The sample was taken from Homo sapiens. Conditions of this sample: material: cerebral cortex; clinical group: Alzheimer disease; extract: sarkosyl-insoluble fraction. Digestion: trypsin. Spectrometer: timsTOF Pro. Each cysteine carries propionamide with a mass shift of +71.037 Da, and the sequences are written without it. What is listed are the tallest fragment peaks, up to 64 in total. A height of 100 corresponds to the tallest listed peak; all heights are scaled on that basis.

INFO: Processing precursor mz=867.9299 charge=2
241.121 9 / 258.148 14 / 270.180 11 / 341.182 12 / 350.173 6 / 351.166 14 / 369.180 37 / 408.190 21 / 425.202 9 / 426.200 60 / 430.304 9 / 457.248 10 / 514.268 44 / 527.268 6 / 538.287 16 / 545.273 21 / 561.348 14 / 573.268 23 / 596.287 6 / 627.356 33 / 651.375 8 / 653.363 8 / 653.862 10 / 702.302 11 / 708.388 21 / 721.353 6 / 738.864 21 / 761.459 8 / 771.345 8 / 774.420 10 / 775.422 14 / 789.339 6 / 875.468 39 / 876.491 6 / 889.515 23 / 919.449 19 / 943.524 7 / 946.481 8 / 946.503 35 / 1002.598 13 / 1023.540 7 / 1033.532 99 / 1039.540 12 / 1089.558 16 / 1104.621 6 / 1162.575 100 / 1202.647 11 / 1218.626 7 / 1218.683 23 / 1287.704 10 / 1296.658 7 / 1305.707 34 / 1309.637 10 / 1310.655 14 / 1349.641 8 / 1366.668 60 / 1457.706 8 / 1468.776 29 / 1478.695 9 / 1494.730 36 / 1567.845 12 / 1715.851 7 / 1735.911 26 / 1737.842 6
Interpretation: LCHLLGMNVMEFTR - highly likely, 90%
Modifications: only the fixed ones; Formula: C75H123N21O20S3; Calculated mass: 1733.8415 Da; Error: +2.1 ppm; Intensity explained: 6%; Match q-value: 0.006; Protein match: Myosin-10 (MYH10, P35580); Organism: Homo sapiens
What each peak is: {"y11": 1310.655, "b3 +LCH": 425.202, "b4 +L": 538.287, "b5 +L": 651.375, "b6 +G": 708.388, "b12-18^2": 721.353}